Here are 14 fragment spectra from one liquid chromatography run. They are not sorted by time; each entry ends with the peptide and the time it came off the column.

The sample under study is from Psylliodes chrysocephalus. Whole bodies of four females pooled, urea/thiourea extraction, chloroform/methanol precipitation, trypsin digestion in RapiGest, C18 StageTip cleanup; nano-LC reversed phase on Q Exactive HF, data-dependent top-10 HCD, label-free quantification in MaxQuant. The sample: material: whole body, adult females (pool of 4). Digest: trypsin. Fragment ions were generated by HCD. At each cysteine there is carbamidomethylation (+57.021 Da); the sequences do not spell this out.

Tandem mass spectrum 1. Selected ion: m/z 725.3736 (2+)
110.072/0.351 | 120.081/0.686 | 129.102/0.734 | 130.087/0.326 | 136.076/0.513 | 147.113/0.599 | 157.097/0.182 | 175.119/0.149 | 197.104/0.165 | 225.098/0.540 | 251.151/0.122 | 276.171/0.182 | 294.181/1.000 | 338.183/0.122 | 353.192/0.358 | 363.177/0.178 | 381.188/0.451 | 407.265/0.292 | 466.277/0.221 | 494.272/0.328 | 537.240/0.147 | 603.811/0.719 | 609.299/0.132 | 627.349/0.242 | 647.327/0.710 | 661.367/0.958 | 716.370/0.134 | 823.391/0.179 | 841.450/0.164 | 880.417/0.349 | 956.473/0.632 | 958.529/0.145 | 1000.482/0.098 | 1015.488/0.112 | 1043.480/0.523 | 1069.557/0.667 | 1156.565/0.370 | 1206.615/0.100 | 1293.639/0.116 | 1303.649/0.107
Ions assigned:
- y1 +K, 147.113
- y2 +F, 294.181
- y3 +L, 407.265
- y5 +GY, 627.349
- y7 +DV, 841.450
- y8 +D, 956.473
- y9 +L, 1069.557
- y10 +H, 1206.615
- y10++, 603.811
- y11 +S, 1293.639
- y11++, 647.327
- b2 +GV, 157.097
- b4 +SH, 381.188
- b5 +L, 494.272
- b6 +D, 609.299
- b8 +DV, 823.391
- b9 +G, 880.417
- b10 +Y, 1043.480
- b11 +L, 1156.565
- y1-NH3, 130.087
- y2-H2O, 276.171
- b4-H2O, 363.177
- a2, 129.102
- a4, 353.192
- a5, 466.277
- a10, 1015.488
- precursor-H2O++, 716.370
- int SH-CO, 197.104
- int SH, 225.098
- int HL, 251.151
- int SHL, 338.183
- Imm-H, 110.072
- Imm-F, 120.081
- Imm-Y, 136.076
Match: GVSHLDDVGYLFK (high, 99%)
Recorded at 46.0 min

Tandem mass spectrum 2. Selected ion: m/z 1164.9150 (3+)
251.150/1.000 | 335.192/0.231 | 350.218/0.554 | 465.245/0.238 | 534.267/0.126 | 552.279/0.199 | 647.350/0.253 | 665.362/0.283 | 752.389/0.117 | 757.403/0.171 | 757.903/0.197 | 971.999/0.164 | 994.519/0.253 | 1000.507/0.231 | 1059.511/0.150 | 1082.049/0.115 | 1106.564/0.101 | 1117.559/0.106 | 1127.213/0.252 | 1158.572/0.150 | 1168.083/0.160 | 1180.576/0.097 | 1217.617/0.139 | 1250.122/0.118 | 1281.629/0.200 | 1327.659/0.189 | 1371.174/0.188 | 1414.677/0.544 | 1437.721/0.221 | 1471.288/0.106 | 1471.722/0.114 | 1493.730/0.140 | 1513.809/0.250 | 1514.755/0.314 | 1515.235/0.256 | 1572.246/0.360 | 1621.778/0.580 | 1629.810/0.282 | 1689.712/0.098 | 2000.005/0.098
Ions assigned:
- y3 +STK, 335.192
- y9, 994.519
- y11 +GE, 1180.576
- y12 +T, 1281.629
- y14 +GV, 1437.721
- y19++, 971.999
- y20 +G, 2000.005
- y20++, 1000.507
- y21++ +Y, 1082.049
- y22++ +A, 1117.559
- y23++ +T, 1168.083
- y24++ +V, 1217.617
- y26++ +GY, 1327.659
- y27++ +S, 1371.174
- y28++ +S, 1414.677
- y30++ +SI, 1514.755
- y31++ +D, 1572.246
- y33+++ +HV, 1127.213
- b2 +IH, 251.150
- b3 +V, 350.218
- b4 +D, 465.245
- b5 +S, 552.279
- b6 +I, 665.362
- b7 +S, 752.389
- b10 +SGY, 1059.511
- b11 +V, 1158.572
- b14 +TAY, 1493.730
- b22++, 1106.564
- b25++ +TGE, 1250.122
- b5-H2O, 534.267
- b6-H2O, 647.350
Match: IHVDSISSGYVTAYGPGLTHGVTGEPSNFTISTK (high, 99%)
Recorded at 55.2 min

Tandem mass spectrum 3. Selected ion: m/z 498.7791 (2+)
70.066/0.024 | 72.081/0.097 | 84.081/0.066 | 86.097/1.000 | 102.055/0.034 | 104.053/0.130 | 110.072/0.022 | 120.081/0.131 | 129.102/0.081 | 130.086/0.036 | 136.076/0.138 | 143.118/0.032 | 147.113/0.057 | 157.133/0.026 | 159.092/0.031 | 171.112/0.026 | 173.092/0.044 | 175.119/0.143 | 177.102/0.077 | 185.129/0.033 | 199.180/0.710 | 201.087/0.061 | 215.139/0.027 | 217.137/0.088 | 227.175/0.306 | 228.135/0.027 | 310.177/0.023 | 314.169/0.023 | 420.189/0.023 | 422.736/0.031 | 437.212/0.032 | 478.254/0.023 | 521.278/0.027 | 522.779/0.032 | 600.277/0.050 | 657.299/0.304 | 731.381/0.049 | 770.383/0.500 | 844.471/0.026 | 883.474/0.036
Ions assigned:
- y1 +R, 175.119
- y3 +FD, 437.212
- y4 +Y, 600.277
- y5 +G, 657.299
- y6 +I, 770.383
- y7 +I, 883.474
- b2 +II, 227.175
- y3-NH3, 420.189
- a2, 199.180
- int IG-CO, 143.118
- int IG, 171.112
- Imm-L/I, 86.097
- Imm-F, 120.081
- Imm-Y, 136.076
Match: IIIGYFDR (high, 99%)
Recorded at 47.1 min

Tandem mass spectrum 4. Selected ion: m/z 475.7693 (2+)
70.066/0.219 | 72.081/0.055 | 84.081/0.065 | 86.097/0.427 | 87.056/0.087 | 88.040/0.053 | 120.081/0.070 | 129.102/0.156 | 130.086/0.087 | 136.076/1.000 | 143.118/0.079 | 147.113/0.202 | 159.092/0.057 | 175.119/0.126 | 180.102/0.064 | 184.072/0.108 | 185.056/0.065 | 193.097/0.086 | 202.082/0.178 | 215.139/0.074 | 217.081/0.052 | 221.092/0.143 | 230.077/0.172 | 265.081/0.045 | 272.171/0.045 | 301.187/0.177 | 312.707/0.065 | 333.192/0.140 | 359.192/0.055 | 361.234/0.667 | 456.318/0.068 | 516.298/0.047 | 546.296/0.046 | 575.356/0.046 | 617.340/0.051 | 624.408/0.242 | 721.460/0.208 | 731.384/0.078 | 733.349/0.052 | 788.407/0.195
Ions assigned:
- y1 +K, 147.113
- y4 +PVI, 456.318
- y6 +PA, 624.408
- y6++, 312.707
- y7 +P, 721.460
- y7++, 361.234
- b2 +ND, 230.077
- y1-H2O, 129.102
- y1-NH3, 130.086
- a1, 87.056
- a2, 202.082
- int PPAPVI, 575.356
- Imm-P, 70.066
- Imm-V, 72.081
- Imm-K-NH3, 84.081
- Imm-L/I, 86.097
- Imm-D, 88.040
Match: NDPPAPVIK (high, 99%)
Recorded at 21.1 min

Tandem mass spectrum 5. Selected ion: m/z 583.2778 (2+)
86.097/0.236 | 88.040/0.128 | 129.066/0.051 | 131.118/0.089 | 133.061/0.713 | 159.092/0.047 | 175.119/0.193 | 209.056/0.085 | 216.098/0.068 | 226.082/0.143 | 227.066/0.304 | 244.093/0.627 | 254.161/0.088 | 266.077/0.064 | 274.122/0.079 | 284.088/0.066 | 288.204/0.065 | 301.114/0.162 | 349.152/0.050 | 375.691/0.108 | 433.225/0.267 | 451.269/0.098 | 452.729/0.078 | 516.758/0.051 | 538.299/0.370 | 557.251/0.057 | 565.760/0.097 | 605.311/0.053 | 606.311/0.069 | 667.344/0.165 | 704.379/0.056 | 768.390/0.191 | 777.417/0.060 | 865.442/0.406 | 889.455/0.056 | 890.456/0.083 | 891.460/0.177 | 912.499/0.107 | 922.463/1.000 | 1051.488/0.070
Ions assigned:
- y1 +R, 175.119
- y2 +L, 288.204
- y3 +Y, 451.269
- y4 +S, 538.299
- y5 +E, 667.344
- y6 +T, 768.390
- y7 +P, 865.442
- y7++, 433.225
- y8 +G, 922.463
- b2 +DQ, 244.093
- b3 +G, 301.114
- y6-H2O++, 375.691
- y8-H2O++, 452.729
- y9-H2O++, 516.758
- b2-H2O, 226.082
- b2-NH3, 227.066
- b3-NH3, 284.088
- a1, 88.040
- a2, 216.098
- Imm-L/I, 86.097
Match: DQGPTESYLR (high, 99%)
Recorded at 24.8 min

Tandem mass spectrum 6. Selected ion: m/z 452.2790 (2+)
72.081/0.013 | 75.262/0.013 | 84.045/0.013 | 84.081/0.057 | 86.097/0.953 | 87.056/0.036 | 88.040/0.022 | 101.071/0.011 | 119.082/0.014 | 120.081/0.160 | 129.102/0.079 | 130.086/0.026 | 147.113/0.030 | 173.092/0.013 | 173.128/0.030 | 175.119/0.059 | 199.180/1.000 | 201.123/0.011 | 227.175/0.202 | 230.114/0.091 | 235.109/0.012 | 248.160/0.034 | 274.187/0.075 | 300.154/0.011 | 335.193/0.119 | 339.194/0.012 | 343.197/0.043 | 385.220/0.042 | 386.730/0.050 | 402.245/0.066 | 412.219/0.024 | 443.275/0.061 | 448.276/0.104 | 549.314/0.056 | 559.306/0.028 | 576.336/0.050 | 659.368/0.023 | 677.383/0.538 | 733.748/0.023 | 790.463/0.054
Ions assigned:
- y1 +K, 147.113
- y2 +T, 248.160
- y3 +S, 335.193
- y4 +L, 448.276
- y5 +Q, 576.336
- y6 +T, 677.383
- y6++, 339.194
- y7 +I, 790.463
- b2 +LI, 227.175
- y1-H2O, 129.102
- y1-NH3, 130.086
- y5-NH3, 559.306
- y6-H2O, 659.368
- y7-H2O++, 386.730
- a2, 199.180
- precursor-H2O++, 443.275
- int LS-CO, 173.128
- int LS, 201.123
- int TQ, 230.114
- int ITQ, 343.197
- Imm-Q-NH3, 84.045
- Imm-K-NH3, 84.081
- Imm-L/I, 86.097
- Imm-Q, 101.071
Match: LITQLSTK (high, 99%)
Recorded at 23.1 min

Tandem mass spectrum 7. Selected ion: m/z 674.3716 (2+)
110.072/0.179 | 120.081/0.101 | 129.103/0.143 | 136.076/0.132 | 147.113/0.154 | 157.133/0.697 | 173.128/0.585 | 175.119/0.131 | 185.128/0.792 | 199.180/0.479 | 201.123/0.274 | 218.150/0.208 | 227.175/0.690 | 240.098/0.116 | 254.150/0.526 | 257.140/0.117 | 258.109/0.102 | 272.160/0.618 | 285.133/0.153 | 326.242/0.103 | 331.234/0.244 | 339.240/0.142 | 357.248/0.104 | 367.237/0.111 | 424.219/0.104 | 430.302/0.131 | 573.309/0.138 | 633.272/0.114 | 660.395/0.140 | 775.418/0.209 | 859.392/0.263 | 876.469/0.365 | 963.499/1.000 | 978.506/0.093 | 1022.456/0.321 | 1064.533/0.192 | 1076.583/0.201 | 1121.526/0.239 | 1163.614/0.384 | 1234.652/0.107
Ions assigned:
- y1 +K, 147.113
- y2 +A, 218.150
- y3 +I, 331.234
- y4 +V, 430.302
- y6 +TE, 660.395
- y7 +D, 775.418
- y8 +T, 876.469
- y9 +S, 963.499
- y10 +L, 1076.583
- y11 +S, 1163.614
- y12 +A, 1234.652
- b2 +LA, 185.128
- b3 +S, 272.160
- y1-H2O, 129.103
- y2-NH3, 201.123
- y11-H2O++, 573.309
- b3-H2O, 254.150
- b4-H2O, 367.237
- a2, 157.133
Match: LASLSTDTEVIAK (high, 99%)
Recorded at 35.5 min

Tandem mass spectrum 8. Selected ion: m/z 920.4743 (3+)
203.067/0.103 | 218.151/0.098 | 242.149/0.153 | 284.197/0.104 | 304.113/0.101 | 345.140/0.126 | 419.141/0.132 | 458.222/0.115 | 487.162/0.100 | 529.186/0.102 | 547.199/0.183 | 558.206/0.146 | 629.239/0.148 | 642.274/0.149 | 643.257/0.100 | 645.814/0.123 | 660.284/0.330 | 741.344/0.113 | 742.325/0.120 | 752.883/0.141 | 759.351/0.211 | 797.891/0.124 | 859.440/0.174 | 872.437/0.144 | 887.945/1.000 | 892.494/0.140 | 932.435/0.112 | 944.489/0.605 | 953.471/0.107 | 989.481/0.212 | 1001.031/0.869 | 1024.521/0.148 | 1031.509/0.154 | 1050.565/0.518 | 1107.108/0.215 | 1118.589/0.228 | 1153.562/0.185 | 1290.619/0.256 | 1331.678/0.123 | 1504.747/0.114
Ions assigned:
- y2 +AK, 218.151
- y9, 953.471
- y10 +A, 1024.521
- y11 +E, 1153.562
- y12 +H, 1290.619
- y12++, 645.814
- y14 +TL, 1504.747
- y14++, 752.883
- y17++ +GGV, 859.440
- y18++ +G, 887.945
- y19++ +I, 944.489
- y20++ +L, 1001.031
- y21++ +V, 1050.565
- y22++ +L, 1107.108
- b2 +SD, 203.067
- b3 +T, 304.113
- b4 +D, 419.141
- b5 +Q, 547.199
- b6 +L, 660.284
- b7 +V, 759.351
- b8 +L, 872.437
- b5-H2O, 529.186
- b6-H2O, 642.274
- b6-NH3, 643.257
- b7-H2O, 741.344
- b7-NH3, 742.325
- int QL, 242.149
- int LIG, 284.197
- int TDQ, 345.140
- int TDQL, 458.222
Match: SDTDQLVLIGGGVTLHEAMTASTMLAK (high, 99%)
Recorded at 76.9 min

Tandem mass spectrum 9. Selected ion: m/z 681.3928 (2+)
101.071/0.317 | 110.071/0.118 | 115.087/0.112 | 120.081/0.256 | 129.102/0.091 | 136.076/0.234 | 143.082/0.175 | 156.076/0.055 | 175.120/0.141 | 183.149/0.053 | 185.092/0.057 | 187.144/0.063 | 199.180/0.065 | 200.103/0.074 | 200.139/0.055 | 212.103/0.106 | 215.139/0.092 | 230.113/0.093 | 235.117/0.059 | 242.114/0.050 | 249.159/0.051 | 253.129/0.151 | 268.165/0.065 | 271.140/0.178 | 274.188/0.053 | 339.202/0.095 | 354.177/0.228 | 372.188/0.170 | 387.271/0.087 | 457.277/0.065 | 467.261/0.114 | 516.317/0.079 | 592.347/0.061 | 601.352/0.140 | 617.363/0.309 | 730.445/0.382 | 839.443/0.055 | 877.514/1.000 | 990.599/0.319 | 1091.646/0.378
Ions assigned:
- y1 +R, 175.120
- y2 +V, 274.188
- y3 +L, 387.271
- y4 +E, 516.317
- y5 +T, 617.363
- y6 +L, 730.445
- y7 +F, 877.514
- y8 +L, 990.599
- y9 +T, 1091.646
- b2 +AA, 143.082
- b3 +Q, 271.140
- b4 +T, 372.188
- y10-H2O++, 601.352
- b3-H2O, 253.129
- b4-H2O, 354.177
- b5-H2O, 467.261
- a2, 115.087
- int TL-CO, 187.144
- int AQ, 200.103
- int QT-H2O, 212.103
- int TL, 215.139
- int QT, 230.113
- Imm-Q, 101.071
- Imm-F, 120.081
Match: AAQTLFLTELVR (high, 99%)
Recorded at 64.3 min

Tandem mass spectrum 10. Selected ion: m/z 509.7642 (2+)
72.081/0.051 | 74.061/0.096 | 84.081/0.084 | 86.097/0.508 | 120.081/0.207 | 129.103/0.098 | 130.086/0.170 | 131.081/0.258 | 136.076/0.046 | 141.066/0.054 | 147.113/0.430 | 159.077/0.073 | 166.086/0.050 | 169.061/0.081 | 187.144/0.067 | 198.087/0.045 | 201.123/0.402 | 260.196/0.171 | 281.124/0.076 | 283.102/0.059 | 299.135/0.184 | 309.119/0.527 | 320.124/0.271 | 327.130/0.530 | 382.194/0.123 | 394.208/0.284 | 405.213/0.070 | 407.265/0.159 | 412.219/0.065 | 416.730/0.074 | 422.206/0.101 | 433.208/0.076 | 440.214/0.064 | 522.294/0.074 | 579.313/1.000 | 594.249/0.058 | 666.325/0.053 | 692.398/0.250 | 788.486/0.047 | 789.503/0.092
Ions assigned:
- y1 +K, 147.113
- y2 +I, 260.196
- y3 +F, 407.265
- y4 +D, 522.294
- y5 +G, 579.313
- y6 +L, 692.398
- b2 +[Gln->pyro-Glu]-QG, 169.061
- b4 +GT, 327.130
- b5 +L, 440.214
- y1-H2O, 129.103
- y1-NH3, 130.086
- y8-H2O++, 416.730
- b4-H2O, 309.119
- b5-H2O, 422.206
- b7-H2O, 594.249
- a2, 141.066
- a3, 198.087
- a4, 299.135
- a5, 412.219
- int GT-CO, 131.081
- int GT, 159.077
- int GDF, 320.124
- int LGDF, 433.208
- Imm-T, 74.061
- Imm-K-NH3, 84.081
- Imm-L/I, 86.097
- Imm-F, 120.081
Match: [Gln->pyro-Glu]-QGGTLGDFIK (high, 99%)
Recorded at 61.9 min

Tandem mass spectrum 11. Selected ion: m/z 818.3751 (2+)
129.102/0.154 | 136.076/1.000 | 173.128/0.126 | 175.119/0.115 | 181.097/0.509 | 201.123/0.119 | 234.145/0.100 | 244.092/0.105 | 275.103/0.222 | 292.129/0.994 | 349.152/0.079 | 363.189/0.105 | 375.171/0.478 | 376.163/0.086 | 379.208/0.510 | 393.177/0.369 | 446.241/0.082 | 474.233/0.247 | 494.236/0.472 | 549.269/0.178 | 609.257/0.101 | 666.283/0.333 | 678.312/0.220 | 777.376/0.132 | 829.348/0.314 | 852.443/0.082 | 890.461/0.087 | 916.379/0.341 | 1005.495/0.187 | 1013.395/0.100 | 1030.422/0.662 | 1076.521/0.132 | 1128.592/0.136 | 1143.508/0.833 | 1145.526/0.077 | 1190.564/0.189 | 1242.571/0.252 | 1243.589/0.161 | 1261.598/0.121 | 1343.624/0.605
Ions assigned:
- y2 +SK, 234.145
- y3 +E, 363.189
- y4 +W, 549.269
- y5 +E, 678.312
- y6 +V, 777.376
- y7 +L, 890.461
- y8 +D, 1005.495
- y9 +A, 1076.521
- y10 +N, 1190.564
- y11 +A, 1261.598
- y1-H2O, 129.102
- y8-H2O++, 494.236
- y11-H2O, 1243.589
Match: MDQANADLVEWESK (fairly high, 90%)
Recorded at 44.6 min

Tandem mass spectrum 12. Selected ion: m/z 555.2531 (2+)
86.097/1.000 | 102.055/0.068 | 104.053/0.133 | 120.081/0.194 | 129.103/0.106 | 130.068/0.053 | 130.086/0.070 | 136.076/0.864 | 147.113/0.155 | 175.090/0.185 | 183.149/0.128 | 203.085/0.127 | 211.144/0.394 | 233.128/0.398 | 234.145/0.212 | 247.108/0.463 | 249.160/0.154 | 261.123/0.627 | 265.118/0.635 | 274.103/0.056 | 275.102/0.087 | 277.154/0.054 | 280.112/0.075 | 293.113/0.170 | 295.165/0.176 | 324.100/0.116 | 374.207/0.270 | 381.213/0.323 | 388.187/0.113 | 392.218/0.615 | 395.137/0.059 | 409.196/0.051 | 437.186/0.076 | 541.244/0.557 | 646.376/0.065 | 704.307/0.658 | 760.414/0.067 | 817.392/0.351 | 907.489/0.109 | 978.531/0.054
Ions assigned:
- y1 +K, 147.113
- y2 +S, 234.145
- y3 +F, 381.213
- y4 +C, 541.244
- y5 +Y, 704.307
- y6 +L, 817.392
- y6++, 409.196
- b2 +EY, 293.113
- y1-H2O, 129.103
- y1-NH3, 130.086
- b2-H2O, 275.102
- b3-H2O, 388.187
- a1, 102.055
- a2, 265.118
- int YL-CO, 249.160
- int YL, 277.154
- int YC, 324.100
- int CFS, 395.137
- int LYC, 437.186
- Imm-L/I, 86.097
- Imm-F, 120.081
- Imm-Y, 136.076
Match: EYLYCFSK (high, 99%)
Recorded at 35.8 min

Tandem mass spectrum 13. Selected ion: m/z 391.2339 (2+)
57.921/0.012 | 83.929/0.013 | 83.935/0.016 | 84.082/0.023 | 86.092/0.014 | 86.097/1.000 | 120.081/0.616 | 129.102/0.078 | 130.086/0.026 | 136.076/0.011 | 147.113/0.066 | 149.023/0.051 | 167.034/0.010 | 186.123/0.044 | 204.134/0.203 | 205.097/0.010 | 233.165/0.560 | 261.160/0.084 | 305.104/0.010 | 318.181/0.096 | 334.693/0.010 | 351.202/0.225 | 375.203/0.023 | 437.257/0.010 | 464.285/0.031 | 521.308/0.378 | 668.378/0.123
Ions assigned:
- y1 +K, 147.113
- y2 +G, 204.134
- y3 +F, 351.202
- y4 +L, 464.285
- y5 +G, 521.308
- y6 +F, 668.378
- y6++, 334.693
- b2 +LF, 261.160
- b3 +G, 318.181
- y1-H2O, 129.102
- y1-NH3, 130.086
- y2-H2O, 186.123
- a2, 233.165
- int FG, 205.097
- int GLFG, 375.203
- Imm-K-NH3, 84.082
- Imm-L/I, 86.097
- Imm-F, 120.081
Match: LFGLFGK (high, 99%)
Recorded at 57.0 min

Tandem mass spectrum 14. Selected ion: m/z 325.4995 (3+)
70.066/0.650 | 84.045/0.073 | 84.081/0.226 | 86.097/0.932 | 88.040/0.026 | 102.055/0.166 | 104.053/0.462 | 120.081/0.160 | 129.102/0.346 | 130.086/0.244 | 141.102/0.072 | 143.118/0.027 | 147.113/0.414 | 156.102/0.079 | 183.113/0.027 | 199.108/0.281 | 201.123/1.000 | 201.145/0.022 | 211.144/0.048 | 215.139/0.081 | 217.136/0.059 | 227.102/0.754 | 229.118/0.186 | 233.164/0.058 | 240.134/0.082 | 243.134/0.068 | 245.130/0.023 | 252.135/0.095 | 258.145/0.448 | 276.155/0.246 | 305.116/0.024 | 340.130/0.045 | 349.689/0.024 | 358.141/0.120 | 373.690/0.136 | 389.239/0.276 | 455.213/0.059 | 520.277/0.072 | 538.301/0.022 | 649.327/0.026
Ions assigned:
- y1 +K, 147.113
- y2 +E, 276.155
- y3 +I, 389.239
- y4 +M, 520.277
- y5 +E, 649.327
- y6++ +P, 373.690
- b2 +DI, 229.118
- b4 +PE, 455.213
- y1-H2O, 129.102
- y1-NH3, 130.086
- y2-H2O, 258.145
- a1, 88.040
- a2, 201.123
- int PE-CO, 199.108
- int IP, 211.144
- int IE-CO, 215.139
- int MI-CO, 217.136
- int PE, 227.102
- int IE, 243.134
- int MI, 245.130
- int PEM-H2O, 340.130
- int PEM, 358.141
- Imm-P, 70.066
- Imm-E-H2O, 84.045
- Imm-K-NH3, 84.081
- Imm-L/I, 86.097
- Imm-E, 102.055
- Imm-M, 104.053
Match: DIPEMIEK (high, 99%)
Recorded at 36.7 min